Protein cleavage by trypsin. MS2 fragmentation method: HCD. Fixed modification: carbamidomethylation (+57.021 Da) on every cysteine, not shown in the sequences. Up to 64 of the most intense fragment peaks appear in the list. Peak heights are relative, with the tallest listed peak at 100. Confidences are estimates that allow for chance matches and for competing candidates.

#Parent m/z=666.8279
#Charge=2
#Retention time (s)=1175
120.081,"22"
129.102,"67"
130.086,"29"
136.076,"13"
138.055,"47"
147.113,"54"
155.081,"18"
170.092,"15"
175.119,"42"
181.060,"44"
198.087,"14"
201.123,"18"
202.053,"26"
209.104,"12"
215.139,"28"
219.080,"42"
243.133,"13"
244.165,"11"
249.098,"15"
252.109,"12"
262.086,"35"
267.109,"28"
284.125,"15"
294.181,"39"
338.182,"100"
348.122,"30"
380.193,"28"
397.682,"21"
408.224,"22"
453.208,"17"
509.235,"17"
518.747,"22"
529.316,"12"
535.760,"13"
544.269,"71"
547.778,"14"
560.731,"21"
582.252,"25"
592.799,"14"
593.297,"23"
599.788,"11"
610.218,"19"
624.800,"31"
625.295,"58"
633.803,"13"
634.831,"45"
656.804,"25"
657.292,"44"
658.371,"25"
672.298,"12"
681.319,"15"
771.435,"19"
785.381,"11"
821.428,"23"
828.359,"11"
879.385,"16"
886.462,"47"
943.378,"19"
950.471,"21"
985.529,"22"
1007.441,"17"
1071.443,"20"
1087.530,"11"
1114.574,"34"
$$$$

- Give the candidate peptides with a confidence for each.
  AM[+15.9949]EVDIEERPK
ID confidence: firm, 99%

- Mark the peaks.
  147.113: y1 | 244.165: y2 | 771.435: y6 | 886.462: y7 | 985.529: y8 | 1114.574: y9 | 219.080: b2 | 348.122: b3 | 129.102: y1-H2O | 130.086: y1-NH3 | 155.081: b2-CH4SO | 284.125: b3-CH4SO | 657.292: b6-H2O | 634.831: precursor-CH4SO++
Looks chimeric with: LEHEYIHNFK/2 at m/z 665.33, with 243.133: b2 | 294.181: y2 | 380.193: b3 | 408.224: y3 | 509.235: b4 | 658.371: y5 | 672.298: b5 | 785.381: b6 | 821.428: y6 | 950.471: y7 | 1087.530: y8